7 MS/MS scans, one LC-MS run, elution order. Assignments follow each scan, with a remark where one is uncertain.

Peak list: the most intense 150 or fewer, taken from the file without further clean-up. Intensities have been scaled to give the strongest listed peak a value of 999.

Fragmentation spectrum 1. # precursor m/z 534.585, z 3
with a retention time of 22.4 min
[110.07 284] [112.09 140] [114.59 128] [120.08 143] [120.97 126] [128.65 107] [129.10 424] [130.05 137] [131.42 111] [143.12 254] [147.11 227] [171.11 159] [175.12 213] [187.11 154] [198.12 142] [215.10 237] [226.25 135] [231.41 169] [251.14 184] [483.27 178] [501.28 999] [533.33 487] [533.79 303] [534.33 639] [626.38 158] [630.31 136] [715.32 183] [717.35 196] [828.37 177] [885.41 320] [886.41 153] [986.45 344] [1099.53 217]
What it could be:
1. VDNSSLTGE(-18.01)SEPQTR (more likely than not)
Neutral mass: 1600.733 Da
Ion assignments: 112.09 imm. R-NH3, 175.12 y1, 187.11 a2, 215.10 b2, 251.14 y4++, 483.27 y4-H2O, 501.28 y4, 630.31 y5, 717.35 b7, 828.37 y7, 885.41 b9, 886.41 b9 13C, 986.45 y9, 1099.53 y10

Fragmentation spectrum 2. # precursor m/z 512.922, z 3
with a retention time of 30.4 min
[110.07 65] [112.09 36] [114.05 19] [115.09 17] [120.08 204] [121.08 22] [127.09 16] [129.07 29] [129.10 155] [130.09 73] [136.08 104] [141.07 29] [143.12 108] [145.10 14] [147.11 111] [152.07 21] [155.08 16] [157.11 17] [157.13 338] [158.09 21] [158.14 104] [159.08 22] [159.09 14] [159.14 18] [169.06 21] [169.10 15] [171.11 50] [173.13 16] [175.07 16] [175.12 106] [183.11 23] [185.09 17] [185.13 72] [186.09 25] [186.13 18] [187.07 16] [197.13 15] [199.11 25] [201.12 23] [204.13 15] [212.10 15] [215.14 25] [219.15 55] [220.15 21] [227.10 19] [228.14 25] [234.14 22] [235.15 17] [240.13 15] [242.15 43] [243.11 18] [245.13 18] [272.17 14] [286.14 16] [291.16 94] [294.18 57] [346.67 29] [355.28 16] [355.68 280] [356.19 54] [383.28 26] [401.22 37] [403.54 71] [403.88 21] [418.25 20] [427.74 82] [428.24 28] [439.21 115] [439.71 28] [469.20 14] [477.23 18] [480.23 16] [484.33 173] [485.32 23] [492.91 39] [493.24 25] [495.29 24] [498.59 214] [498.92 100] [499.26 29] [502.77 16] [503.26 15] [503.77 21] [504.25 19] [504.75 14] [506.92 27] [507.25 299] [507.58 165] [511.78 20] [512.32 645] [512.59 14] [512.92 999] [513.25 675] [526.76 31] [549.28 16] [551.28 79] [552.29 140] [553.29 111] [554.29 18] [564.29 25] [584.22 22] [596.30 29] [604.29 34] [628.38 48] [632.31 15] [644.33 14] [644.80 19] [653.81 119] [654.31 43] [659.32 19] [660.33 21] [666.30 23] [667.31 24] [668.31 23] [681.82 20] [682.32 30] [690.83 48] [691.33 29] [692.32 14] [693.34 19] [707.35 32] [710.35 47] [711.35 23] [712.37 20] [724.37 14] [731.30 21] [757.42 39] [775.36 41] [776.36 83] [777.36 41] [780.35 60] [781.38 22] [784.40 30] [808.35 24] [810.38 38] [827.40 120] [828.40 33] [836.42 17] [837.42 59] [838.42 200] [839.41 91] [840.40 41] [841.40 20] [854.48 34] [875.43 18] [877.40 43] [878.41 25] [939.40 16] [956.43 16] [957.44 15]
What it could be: no reliable match
Neutral mass: 1535.744 Da

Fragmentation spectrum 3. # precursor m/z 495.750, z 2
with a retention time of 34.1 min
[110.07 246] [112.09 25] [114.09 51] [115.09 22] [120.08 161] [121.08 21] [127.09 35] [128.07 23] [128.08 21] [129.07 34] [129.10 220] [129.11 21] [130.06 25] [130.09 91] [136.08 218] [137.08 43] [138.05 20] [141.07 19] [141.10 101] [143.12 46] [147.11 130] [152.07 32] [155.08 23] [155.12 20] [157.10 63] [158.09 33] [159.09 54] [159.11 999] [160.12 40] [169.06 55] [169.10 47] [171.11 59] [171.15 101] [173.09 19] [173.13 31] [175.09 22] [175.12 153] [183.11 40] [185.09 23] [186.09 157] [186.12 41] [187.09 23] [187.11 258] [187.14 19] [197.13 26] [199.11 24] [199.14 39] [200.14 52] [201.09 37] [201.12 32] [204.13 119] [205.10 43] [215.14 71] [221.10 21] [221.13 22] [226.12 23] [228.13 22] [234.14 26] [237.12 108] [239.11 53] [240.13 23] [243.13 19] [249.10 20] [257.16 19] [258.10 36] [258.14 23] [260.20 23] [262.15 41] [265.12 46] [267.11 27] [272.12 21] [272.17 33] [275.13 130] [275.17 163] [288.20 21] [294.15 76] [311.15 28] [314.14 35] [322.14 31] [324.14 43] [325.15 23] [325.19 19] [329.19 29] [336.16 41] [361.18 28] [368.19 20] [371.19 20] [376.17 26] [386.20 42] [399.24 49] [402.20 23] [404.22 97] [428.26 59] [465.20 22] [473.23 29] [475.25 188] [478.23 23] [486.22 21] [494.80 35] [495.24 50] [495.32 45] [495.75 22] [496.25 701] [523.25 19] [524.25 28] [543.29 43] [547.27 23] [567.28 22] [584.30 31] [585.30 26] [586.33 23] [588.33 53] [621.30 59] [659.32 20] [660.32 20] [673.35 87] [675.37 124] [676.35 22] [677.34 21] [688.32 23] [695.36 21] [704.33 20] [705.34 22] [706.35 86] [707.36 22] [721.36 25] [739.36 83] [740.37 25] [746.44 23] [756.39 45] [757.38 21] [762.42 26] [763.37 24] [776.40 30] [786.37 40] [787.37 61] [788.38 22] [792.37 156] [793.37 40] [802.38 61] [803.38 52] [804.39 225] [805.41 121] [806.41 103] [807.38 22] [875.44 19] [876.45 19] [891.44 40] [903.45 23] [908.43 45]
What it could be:
1. SVM(+15.99)S(-18.01)LAEAGK (more likely than not)
2. S(-18.01)VM(+15.99)SLAEAGK (less likely)
Neutral mass: 989.485 Da
Ion assignments (best match): 129.10 y1-H2O, 130.09 y1-NH3, 147.11 y1, 159.11 a2, 160.12 a2 13C, 169.10 b2-H2O, 186.12 y2-H2O, 187.11 b2, 204.13 y2, 257.16 y3-H2O, 258.14 y3-NH3, 272.12 internal AEA, 275.17 y3, 386.20 y4-H2O, 404.22 y4, 475.25 y5, 495.75 precursor++, 588.33 y6, 787.37 b8, 804.39 y8

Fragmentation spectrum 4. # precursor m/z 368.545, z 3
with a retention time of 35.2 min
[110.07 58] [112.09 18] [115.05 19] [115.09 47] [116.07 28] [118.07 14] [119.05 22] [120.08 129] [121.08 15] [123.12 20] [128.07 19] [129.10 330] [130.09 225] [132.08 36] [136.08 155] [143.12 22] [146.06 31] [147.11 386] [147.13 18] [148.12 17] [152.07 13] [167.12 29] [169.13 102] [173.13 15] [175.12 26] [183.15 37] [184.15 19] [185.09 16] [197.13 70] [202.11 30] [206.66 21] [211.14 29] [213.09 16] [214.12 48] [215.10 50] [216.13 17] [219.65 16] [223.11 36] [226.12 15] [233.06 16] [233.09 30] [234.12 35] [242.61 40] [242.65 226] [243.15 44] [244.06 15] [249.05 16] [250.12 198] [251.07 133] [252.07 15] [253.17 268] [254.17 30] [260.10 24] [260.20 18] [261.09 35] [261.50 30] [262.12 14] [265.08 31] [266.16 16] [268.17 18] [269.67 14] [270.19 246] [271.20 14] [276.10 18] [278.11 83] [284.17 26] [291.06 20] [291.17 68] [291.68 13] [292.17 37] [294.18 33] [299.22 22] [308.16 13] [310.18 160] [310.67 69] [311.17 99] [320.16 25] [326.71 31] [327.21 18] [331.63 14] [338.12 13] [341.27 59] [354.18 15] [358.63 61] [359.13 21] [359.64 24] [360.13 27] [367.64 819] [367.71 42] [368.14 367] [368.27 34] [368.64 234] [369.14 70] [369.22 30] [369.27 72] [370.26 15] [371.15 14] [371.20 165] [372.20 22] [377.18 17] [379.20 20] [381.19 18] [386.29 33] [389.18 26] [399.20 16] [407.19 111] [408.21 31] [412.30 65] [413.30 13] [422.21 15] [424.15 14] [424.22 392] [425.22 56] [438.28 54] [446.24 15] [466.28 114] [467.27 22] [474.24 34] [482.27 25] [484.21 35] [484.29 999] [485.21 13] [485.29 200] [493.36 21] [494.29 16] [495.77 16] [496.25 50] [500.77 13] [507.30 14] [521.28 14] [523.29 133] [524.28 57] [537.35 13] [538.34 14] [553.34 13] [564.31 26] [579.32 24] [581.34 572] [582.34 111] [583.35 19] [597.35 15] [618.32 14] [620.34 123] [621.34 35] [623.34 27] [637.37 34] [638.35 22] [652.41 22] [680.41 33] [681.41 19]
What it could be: none found
Neutral mass: 1102.613 Da

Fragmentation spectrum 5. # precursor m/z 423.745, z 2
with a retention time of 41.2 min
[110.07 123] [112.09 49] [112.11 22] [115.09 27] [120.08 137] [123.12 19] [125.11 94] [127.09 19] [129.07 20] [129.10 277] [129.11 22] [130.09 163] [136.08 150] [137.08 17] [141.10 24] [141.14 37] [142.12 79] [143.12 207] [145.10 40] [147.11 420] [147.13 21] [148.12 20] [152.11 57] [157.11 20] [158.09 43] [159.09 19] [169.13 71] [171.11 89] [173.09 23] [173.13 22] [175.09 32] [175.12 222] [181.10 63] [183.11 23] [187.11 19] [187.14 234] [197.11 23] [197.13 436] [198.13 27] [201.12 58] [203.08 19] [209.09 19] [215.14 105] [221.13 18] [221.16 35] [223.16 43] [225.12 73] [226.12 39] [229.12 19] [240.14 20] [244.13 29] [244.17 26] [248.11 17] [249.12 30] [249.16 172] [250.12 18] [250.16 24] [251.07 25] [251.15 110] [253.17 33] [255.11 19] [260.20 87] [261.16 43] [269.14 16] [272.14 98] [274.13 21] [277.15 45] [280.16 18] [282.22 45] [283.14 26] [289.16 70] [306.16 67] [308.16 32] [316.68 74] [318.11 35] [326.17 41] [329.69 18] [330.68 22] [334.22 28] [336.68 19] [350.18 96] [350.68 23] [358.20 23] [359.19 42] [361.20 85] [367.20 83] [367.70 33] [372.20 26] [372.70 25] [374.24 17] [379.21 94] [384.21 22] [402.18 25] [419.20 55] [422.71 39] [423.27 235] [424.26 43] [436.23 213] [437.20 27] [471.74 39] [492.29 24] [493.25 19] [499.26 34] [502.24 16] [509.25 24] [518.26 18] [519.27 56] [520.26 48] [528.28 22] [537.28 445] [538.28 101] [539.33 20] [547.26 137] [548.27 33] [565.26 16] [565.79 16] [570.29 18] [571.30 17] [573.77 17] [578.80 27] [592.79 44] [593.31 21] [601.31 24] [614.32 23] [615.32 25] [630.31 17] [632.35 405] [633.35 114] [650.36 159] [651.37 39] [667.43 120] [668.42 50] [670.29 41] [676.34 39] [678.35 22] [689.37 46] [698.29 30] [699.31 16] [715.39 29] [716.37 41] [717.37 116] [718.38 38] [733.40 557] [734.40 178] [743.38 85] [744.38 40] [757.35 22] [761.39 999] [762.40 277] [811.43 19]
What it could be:
1. LT(-18.01)LTFNR (less likely)
2. LTLT(-18.01)FNR (less likely)
Neutral mass: 845.475 Da
Ion assignments (best match): 112.09 imm. R-NH3, 120.08 imm. F, 129.11 imm. R, 157.11 y1-H2O, 158.09 y1-NH3, 169.13 a2, 175.12 y1, 197.13 b2, 198.13 b2 13C, 269.14 y4++, 272.14 y2-NH3, 282.22 a3, 289.16 y2, 316.68 y5-H2O++, 358.20 y6-H2O++, 367.20 y6++, 367.70 y6++ 13C, 419.20 y3-NH3, 436.23 y3, 519.27 y4-H2O, 537.28 y4, 538.28 y4 13C, 632.35 y5-H2O, 633.35 y5-H2O 13C, 650.36 y5, 651.37 y5 13C, 715.39 y6-H2O, 716.37 y6-NH3, 733.40 y6, 734.40 y6 13C

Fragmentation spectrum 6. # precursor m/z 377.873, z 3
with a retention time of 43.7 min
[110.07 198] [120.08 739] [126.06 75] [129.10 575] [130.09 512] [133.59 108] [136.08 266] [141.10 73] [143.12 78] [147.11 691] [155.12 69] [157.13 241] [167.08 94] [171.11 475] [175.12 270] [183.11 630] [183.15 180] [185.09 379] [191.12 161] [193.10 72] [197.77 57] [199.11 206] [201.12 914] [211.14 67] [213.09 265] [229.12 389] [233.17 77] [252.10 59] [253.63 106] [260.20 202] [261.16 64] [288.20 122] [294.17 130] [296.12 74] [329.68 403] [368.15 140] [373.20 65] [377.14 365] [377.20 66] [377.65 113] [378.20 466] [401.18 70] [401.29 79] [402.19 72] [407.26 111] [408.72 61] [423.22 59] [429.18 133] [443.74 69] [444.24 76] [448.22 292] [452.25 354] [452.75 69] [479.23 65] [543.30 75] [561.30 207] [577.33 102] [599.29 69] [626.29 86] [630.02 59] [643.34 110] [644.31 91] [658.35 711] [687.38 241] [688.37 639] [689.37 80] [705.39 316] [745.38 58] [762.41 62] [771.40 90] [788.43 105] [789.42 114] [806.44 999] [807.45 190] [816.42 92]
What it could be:
1. LDPTQT(-18.01)SFLK (about even)
2. LDPTQTS(-18.01)FLK (less likely)
Neutral mass: 1130.597 Da
Ion assignments (best match): 120.08 imm. F, 129.10 y1-H2O, 130.09 y1-NH3, 147.11 y1, 171.11 internal PT-CO, 185.09 internal DP-CO, 199.11 internal PT, 201.12 a2, 213.09 internal DP, 229.12 b2, 233.17 internal FL-CO, 260.20 y2, 261.16 internal FL, 407.26 y3, 443.74 y8-NH3++, 444.24 y8-NH3++ 13C, 452.25 y8++, 452.75 y8++ 13C, 577.33 y5, 687.38 y6-H2O, 688.37 y6-NH3, 689.37 y6-NH3 13C, 705.39 y6, 788.43 y7-H2O, 806.44 y7, 807.45 y7 13C

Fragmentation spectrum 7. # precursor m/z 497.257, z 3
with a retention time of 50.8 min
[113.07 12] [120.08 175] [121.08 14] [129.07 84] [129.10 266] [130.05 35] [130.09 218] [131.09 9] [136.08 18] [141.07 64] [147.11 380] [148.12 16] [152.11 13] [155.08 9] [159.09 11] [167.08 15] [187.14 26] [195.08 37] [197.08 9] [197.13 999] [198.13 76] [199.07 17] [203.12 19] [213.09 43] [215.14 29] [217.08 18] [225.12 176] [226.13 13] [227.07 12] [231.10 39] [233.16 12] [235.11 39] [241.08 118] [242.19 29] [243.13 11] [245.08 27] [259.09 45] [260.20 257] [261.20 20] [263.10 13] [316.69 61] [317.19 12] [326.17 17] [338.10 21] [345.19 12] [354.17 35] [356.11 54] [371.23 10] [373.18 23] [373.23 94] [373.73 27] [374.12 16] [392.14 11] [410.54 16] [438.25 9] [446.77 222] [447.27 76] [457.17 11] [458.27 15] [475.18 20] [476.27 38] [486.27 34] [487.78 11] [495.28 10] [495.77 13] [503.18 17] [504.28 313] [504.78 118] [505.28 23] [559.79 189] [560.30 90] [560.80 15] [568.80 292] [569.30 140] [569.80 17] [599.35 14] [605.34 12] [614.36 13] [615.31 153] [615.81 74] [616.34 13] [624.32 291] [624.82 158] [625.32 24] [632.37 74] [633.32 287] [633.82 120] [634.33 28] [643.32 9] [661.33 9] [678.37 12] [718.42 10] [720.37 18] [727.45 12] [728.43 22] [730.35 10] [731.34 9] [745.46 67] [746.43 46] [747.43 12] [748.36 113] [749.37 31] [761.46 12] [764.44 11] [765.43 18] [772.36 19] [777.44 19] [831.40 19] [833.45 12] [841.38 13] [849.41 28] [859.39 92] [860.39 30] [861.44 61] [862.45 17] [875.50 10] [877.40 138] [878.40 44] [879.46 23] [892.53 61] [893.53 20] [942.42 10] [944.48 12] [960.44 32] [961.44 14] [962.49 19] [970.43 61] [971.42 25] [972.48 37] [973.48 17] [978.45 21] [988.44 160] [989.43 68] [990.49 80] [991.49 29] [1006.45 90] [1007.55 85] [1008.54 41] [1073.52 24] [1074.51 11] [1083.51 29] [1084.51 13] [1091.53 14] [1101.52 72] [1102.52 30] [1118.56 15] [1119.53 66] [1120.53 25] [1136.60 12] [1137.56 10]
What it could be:
1. ELE(-18.01)EDFIRSELK (about even)
2. E(-18.01)LEEDFIRSELK (less likely)
3. ELEE(-18.01)DFIRSELK (less likely)
Species: Mus musculus
Neutral mass: 1488.749 Da
Ion assignments (best match): 120.08 imm. F, 121.08 imm. F 13C, 129.10 y1-H2O, 130.09 y1-NH3, 131.09 y1-NH3 13C, 147.11 y1, 148.12 y1 13C, 199.07 internal SE-H2O, 213.09 internal E(-18.01)E-CO, 215.14 a2, 217.08 internal SE, 225.12 b2-H2O, 226.13 b2-H2O 13C, 227.07 internal ED-H2O, 235.11 internal DF-CO, 241.08 internal E(-18.01)E, 242.19 y2-H2O, 243.13 b2, 245.08 internal ED, 260.20 y2, 261.20 y2 13C, 263.10 internal DF, 316.69 y5++, 317.19 y5++ 13C, 326.17 a3, 338.10 internal E(-18.01)ED-H2O, 354.17 b3, 356.11 internal E(-18.01)ED, 371.23 y3-H2O, 373.18 internal RSE, 373.23 y6++, 373.73 y6++ 13C, 392.14 internal EDF, 438.25 y7-NH3++, 446.77 y7++, 447.27 y7++ 13C, 476.27 y4, 486.27 internal IRSE, 495.28 y8-H2O++, 503.18 internal E(-18.01)EDF, 504.28 y8++, 504.78 y8++ 13C, 505.28 y8++ 13C2, 559.79 y9-H2O++, 560.30 y9-H2O++ 13C, 560.80 y9-H2O++ 13C2, 568.80 y9++, 569.30 y9++ 13C, 569.80 y9++ 13C2, 614.36 y5-H2O, 615.31 y10-H2O++, 615.81 y10-H2O++ 13C, 624.32 y10++, 624.82 y10++ 13C, 625.32 y10++ 13C2, 632.37 y5, 727.45 y6-H2O, 728.43 y6-NH3, 745.46 y6, 875.50 y7-NH3, 892.53 y7, 893.53 y7 13C, 1007.55 y8, 1073.52 a9, 1083.51 b9-H2O, 1084.51 b9-H2O 13C, 1101.52 b9, 1102.52 b9 13C, 1136.60 y9

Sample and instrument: Species in the dataset: Homo sapiens and Mus musculus. Sample conditions: strain: C57BL/6; material: cerebellum; genotype: Sacs knockout; extract: whole tissue lysate (8 M urea); method: Orbitrap Exploris 480. Proteins were proteolysed with trypsin. Fragmentation technique: HCD.